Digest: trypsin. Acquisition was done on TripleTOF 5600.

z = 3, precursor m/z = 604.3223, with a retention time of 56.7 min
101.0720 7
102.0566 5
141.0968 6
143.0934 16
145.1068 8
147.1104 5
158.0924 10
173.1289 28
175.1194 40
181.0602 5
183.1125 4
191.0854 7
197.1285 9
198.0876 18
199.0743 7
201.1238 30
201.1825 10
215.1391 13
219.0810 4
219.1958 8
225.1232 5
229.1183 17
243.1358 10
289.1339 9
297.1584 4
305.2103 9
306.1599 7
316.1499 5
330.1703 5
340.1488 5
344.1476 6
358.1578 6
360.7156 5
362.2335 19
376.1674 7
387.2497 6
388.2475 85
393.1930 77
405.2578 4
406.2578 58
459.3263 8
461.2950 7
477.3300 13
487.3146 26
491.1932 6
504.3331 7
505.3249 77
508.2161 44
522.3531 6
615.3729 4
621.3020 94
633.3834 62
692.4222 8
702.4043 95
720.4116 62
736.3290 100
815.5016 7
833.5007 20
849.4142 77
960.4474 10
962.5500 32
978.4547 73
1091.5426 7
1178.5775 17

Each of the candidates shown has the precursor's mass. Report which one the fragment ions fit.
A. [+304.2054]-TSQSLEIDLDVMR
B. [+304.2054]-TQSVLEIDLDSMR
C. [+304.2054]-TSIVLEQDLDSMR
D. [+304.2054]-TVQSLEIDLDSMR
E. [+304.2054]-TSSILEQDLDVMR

D; [+304.2054]-TVQSLEIDLDSMR.

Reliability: 0.99
Fragment assignments: 175.1194 y1 +R; 306.1599 y2 +M; 393.1930 y3 +S; 508.2161 y4 +D; 621.3020 y5 +L; 736.3290 y6 +D; 849.4142 y7 +I; 978.4547 y8 +E; 1091.5426 y9 +L; 1178.5775 y10 +S; 406.2578 b1 +[+304.2054]-T; 505.3249 b2 +V; 633.3834 b3 +Q; 720.4116 b4 +S; 833.5007 b5 +L; 962.5500 b6 +E; 158.0924 y1-NH3; 289.1339 y2-NH3; 376.1674 y3-NH3; 491.1932 y4-NH3; 960.4474 y8-H2O; 487.3146 b2-H2O; 615.3729 b3-H2O; 702.4043 b4-H2O; 815.5016 b5-H2O; 477.3300 a2; 692.4222 a4; 173.1289 SL-CO internal; 183.1125 SL-H2O internal; 191.0854 SM-CO internal; 201.1238 SL internal; 215.1391 LE-CO internal; 219.0810 SM internal; 225.1232 LE-H2O internal; 229.1183 ID internal; 243.1358 LE internal; 316.1499 LDS internal; 340.1488 EID-H2O internal; 344.1476 DLD internal; 358.1578 EID internal; 101.0720 imm(Q); 305.2103 cleaved tag